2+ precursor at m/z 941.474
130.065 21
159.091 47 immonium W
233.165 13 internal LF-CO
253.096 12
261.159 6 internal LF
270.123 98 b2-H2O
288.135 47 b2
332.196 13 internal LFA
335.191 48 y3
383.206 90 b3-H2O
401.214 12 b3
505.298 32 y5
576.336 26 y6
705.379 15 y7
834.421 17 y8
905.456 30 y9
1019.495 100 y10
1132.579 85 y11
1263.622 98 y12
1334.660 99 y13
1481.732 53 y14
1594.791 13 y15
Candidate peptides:
1) WTLFAMLNAEEAGITSK (about even)
2) WTLFAMLNAEEAGLTSK (about even)

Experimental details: The material is from Pseudomonas putida KT2440. The sample: strain: PaW85 (KT2440 isogenic); material: whole cells; genotype: wild type; medium: M9 glucose + casamino acids; time: mid-log phase. The proteins were cleaved with trypsin. The measurements were made on LTQ Orbitrap XL.